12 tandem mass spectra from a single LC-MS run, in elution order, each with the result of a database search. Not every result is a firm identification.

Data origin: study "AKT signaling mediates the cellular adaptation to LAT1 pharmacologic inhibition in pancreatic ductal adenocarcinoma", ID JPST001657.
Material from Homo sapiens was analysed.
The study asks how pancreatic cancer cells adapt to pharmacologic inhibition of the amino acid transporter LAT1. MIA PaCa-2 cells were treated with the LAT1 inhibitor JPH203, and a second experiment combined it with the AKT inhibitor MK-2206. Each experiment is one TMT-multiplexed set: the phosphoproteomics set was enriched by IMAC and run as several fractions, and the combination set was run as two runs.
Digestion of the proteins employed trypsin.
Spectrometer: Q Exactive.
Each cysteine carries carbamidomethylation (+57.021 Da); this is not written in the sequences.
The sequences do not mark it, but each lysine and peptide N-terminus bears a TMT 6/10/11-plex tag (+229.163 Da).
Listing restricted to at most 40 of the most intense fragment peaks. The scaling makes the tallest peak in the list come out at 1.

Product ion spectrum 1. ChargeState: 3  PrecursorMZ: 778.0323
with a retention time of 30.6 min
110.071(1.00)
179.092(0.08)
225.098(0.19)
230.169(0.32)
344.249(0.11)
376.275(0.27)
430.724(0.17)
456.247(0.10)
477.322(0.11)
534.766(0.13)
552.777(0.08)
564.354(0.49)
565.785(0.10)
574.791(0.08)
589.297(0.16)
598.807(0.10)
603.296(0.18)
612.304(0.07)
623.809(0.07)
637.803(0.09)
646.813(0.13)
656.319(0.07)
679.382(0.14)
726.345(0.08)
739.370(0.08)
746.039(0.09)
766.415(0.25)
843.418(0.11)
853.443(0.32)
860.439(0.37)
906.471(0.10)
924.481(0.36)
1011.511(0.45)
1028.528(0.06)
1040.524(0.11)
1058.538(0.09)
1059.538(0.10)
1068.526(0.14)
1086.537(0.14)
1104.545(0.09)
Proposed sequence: RGSSSSS(ph)PEHSASSDSTK
Estimated confidence: 65%
Other contenders: RGSSSS(ph)SPEHSASSDSTK (10%); RGSS(ph)SSSPEHSASSDSTK (10%); RGS(ph)SSSSPEHSASSDSTK (5%)
Peak assignments, assuming the first:
110.071: imm(H)
225.098: internal HS
230.169: cleaved tag
376.275: y1
430.724: b7-H3PO4²⁺
477.322: y2
564.354: y3
565.785: y9-H2O²⁺
574.791: y9²⁺
612.304: b10-H3PO4²⁺
679.382: y4
766.415: y5
853.443: y6
860.439: b7-H3PO4
906.471: y7-H2O
924.481: y7
1011.511: y8
1086.537: b9-H3PO4

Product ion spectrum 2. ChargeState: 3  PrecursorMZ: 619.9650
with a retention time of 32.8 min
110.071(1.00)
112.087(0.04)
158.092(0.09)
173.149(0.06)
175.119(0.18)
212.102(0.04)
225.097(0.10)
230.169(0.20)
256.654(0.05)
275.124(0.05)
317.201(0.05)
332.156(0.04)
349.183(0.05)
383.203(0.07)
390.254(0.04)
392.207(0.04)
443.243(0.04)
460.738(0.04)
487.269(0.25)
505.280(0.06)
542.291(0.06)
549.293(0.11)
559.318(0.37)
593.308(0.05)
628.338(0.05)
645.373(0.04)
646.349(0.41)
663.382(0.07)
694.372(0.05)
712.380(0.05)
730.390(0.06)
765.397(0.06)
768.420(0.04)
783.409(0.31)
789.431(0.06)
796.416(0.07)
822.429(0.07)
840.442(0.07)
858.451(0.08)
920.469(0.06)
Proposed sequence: STS(ph)PAGQHHSPISSR
Estimated confidence: 75%
Other contenders: ST(ph)SPAGQHHSPISSR (20%)
Peak assignments, assuming the first:
110.071: imm(H)
112.087: imm(R-NH3)
158.092: y1-NH3
175.119: y1
225.097: internal HS
230.169: cleaved tag
275.124: internal HH
317.201: b1
332.156: y3-NH3
349.183: y3
383.203: y7-H2O²⁺
390.254: a2
392.207: y7²⁺
460.738: y8²⁺
487.269: b3-H3PO4
542.291: y5-NH3
559.318: y5
628.338: y6-H2O
646.349: y6
712.380: b6-H3PO4
765.397: y7-H2O
783.409: y7
840.442: b7-H3PO4
920.469: y8

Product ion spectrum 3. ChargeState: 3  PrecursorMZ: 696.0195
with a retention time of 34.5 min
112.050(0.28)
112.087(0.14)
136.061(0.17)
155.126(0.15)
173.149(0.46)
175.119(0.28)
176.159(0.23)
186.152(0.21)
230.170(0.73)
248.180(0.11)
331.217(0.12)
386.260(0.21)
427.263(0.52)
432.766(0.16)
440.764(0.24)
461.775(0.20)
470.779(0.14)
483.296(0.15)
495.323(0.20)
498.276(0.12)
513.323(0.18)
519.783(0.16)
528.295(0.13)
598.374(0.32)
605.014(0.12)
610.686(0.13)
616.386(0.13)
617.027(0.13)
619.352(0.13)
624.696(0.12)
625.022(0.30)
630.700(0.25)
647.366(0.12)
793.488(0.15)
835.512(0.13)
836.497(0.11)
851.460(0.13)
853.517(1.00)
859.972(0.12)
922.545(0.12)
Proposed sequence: no peptide assigned

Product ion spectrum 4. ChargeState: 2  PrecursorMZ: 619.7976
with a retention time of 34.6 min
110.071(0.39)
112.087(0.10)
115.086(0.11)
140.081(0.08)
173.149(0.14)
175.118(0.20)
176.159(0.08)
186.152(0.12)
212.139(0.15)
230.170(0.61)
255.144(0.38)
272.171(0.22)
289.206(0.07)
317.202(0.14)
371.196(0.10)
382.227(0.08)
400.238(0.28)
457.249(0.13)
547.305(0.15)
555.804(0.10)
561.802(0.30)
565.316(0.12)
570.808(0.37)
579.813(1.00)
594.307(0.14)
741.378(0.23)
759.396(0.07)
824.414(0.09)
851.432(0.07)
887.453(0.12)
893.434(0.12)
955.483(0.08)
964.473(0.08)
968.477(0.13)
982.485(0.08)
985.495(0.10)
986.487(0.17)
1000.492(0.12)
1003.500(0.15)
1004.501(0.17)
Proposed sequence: ST(ph)FHGQPR
Estimated confidence: 99%
Other contenders: -
Peak assignments:
110.071: imm(H)
112.087: imm(R-NH3)
175.118: y1
230.170: cleaved tag
255.144: y2-NH3
272.171: y2
289.206: a1
317.202: b1
371.196: y6²⁺
457.249: y4
547.305: b3-H3PO4
570.808: precursor-H3PO4²⁺
594.307: y5
741.378: y6
824.414: y7-H3PO4

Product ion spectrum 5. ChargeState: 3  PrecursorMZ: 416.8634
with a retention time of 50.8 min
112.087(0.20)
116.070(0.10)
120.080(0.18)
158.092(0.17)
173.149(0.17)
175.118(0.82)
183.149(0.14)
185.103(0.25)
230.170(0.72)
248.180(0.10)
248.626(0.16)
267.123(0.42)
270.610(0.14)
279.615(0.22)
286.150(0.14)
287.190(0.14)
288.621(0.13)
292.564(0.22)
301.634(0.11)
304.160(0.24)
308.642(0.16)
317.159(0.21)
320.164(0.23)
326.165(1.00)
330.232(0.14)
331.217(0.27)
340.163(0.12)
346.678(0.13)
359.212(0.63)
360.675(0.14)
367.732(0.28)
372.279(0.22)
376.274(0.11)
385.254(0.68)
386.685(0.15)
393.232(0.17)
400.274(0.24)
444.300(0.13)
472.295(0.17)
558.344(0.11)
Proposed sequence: no confident match

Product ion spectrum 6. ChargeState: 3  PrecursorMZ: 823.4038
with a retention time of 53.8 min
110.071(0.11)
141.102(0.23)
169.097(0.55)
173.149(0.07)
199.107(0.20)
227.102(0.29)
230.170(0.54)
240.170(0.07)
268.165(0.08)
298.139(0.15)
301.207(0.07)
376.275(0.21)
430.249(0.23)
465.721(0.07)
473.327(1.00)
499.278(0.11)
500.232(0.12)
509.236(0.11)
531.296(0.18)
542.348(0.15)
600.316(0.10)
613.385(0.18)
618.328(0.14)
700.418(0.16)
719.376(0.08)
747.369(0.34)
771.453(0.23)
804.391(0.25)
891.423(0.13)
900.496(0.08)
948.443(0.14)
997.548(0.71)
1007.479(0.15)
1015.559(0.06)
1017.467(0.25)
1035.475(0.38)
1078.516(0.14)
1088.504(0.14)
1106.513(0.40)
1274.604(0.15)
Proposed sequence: AETSEGSGSAPAVPEASAS(ph)PK
Estimated confidence: 99%
Other contenders: -
Peak assignments:
141.102: internal AP-CO
169.097: internal AP
199.107: internal PE-CO
227.102: internal PE
230.170: cleaved tag
268.165: internal PAV
298.139: internal PEA
301.207: b1
376.275: y1
430.249: b2
473.327: y2
499.278: y8-H3PO4²⁺
531.296: b3
542.348: y3-H3PO4
600.316: b4-H2O
613.385: y4-H3PO4
618.328: b4
700.418: y5-H3PO4
719.376: a5
747.369: b5
771.453: y6-H3PO4
804.391: b6
891.423: b7
900.496: y7-H3PO4
948.443: b8
997.548: y8-H3PO4
1007.479: a9
1017.467: b9-H2O
1035.475: b9
1078.516: a10
1088.504: b10-H2O
1106.513: b10
1274.604: b12

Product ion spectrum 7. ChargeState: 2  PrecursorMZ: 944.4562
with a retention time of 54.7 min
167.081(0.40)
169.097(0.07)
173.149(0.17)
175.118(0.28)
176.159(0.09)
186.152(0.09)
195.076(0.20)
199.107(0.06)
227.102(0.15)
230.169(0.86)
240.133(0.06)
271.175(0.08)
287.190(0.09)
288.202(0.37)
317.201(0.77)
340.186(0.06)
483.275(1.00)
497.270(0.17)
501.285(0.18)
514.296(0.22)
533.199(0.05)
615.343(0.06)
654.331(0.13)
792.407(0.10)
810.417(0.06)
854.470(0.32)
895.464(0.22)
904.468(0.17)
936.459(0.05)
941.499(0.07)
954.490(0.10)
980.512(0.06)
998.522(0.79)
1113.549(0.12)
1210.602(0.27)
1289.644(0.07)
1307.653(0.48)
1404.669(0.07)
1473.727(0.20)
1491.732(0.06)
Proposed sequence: SPS(ph)PPDGSPAATPEIR
Estimated confidence: 99%
Other contenders: -
Peak assignments:
169.097: internal PA
175.118: y1
199.107: internal TP
227.102: internal PE
230.169: cleaved tag
240.133: internal PAA
271.175: y2-NH3
288.202: y2
317.201: b1
340.186: internal PEI
483.275: b3-H3PO4
497.270: y4-NH3
514.296: y4
615.343: y5
654.331: y13²⁺
792.407: b6-H3PO4
854.470: y8
895.464: precursor-H3PO4²⁺
936.459: b8-H3PO4
941.499: y9
980.512: y10-H2O
998.522: y10
1113.549: y11
1210.602: y12
1289.644: y13-H2O
1307.653: y13
1473.727: y15-H3PO4

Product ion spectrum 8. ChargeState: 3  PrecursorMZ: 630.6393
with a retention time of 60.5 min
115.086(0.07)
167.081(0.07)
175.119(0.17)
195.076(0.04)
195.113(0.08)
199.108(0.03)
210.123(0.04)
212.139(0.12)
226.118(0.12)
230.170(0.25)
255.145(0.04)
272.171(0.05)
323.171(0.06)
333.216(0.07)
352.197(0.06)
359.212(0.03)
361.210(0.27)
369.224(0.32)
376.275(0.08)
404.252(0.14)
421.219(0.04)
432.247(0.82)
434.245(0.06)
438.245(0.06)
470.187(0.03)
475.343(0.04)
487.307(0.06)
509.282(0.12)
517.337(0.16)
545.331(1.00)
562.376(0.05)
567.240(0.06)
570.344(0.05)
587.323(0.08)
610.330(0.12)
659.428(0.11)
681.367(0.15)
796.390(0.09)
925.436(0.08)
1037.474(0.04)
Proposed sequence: MALPPQEDATAS(ph)PPR
Estimated confidence: 95%
Other contenders: -
Peak assignments:
175.119: y1
195.113: internal PP
226.118: internal PQ
230.170: cleaved tag
255.145: y2-NH3
272.171: y2
323.171: internal PPQ
333.216: a1
352.197: y3-NH3
361.210: b1
369.224: y3
404.252: a2
432.247: b2
438.245: y4-H3PO4
470.187: internal PQED
509.282: y5-H3PO4
517.337: a3
545.331: b3
567.240: internal PPQED
610.330: y6-H3PO4
681.367: y7-H3PO4
796.390: y8-H3PO4
925.436: y9-H3PO4

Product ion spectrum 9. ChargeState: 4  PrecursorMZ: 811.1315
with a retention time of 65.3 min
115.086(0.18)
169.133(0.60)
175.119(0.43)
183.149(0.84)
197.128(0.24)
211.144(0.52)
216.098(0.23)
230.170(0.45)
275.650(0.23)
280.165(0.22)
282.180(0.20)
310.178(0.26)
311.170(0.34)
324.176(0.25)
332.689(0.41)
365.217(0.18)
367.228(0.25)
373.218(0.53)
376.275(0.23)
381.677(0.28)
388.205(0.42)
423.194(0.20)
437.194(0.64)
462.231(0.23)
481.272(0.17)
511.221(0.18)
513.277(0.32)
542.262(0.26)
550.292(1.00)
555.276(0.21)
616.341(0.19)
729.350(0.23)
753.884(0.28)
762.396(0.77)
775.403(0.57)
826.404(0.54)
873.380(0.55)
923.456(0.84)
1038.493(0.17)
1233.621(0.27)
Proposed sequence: HGGS(ph)PQPLATTPLSQEPVNPPSEAS(ph)PTR
Estimated confidence: 85%
Other contenders: -
Peak assignments:
169.133: internal PV-CO
175.119: y1
183.149: internal PL-CO
197.128: internal PV
211.144: internal PL
216.098: internal SQ
230.170: cleaved tag
275.650: b4-H3PO4²⁺
282.180: internal PLA
311.170: internal PVN
324.176: b5-H3PO4²⁺
367.228: b1
373.218: y3
388.205: b6-H3PO4²⁺
437.194: b6²⁺
462.231: y9-H3PO4²⁺
481.272: b3
511.221: y9²⁺
513.277: y5-H3PO4
542.262: b8²⁺
550.292: b4-H3PO4
555.276: internal PLSQE
729.350: y7-H3PO4
775.403: b6-H3PO4
826.404: y8-H3PO4
873.380: b6
923.456: y9-H3PO4
1233.621: y12-H3PO4

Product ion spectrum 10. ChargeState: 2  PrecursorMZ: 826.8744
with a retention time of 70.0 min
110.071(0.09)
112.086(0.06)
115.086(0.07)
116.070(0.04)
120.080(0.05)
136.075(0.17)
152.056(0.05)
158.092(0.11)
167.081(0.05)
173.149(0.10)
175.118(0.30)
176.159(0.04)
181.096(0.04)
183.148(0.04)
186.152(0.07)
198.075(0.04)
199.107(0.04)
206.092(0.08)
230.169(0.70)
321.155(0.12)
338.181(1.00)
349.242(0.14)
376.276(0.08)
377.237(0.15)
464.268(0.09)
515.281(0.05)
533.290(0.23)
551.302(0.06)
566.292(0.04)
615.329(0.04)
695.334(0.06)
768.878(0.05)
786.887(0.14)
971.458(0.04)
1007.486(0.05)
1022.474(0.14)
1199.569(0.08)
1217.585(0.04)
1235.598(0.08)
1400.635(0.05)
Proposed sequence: FSS(ph)PTEELDYR
Estimated confidence: 95%
Other contenders: -
Peak assignments:
112.086: imm(R-NH3)
120.080: imm(F)
136.075: imm(Y)
158.092: y1-NH3
175.118: y1
181.096: internal PT-H2O
199.107: internal PT
230.169: cleaved tag
321.155: y2-NH3
338.181: y2
349.242: a1
377.237: b1
464.268: b2
533.290: b3-H3PO4
566.292: y4
695.334: y5
1022.474: y8
1217.585: b9-H3PO4

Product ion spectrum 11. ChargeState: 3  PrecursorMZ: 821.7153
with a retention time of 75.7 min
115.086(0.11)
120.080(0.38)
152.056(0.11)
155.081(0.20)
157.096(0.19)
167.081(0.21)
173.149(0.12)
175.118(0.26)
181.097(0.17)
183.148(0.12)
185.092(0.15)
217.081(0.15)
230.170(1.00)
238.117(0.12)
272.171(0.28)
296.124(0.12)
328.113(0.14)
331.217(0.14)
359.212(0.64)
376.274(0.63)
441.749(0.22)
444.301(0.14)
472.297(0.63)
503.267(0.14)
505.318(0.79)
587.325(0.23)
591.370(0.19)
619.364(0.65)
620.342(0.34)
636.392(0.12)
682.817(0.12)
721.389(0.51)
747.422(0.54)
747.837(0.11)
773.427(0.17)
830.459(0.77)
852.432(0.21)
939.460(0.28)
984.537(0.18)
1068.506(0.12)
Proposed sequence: ELFQT(ph)PGPSEESMTDEK
Estimated confidence: 98%
Other contenders: -
Peak assignments:
120.080: imm(F)
155.081: internal PG
157.096: internal PS-CO
167.081: internal PS-H2O
185.092: internal PS
217.081: internal SE
230.170: cleaved tag
331.217: a1
359.212: b1
376.274: y1
444.301: a2
472.297: b2
505.318: y2
591.370: a3
619.364: b3
620.342: y3
721.389: y4
747.422: b4
830.459: b5-H3PO4
852.432: y5
939.460: y6
984.537: b7-H3PO4
1068.506: y7

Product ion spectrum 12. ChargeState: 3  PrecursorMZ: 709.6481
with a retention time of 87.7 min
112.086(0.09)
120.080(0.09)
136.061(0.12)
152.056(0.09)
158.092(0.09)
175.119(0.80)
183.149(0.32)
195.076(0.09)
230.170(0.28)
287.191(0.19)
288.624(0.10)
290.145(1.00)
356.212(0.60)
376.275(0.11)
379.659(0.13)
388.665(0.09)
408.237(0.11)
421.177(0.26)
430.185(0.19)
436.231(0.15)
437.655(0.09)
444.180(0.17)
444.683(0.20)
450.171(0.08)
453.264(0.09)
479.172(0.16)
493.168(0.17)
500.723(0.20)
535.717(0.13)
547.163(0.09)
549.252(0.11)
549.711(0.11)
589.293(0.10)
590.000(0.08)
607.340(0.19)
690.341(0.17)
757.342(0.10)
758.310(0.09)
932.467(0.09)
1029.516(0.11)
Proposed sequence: none found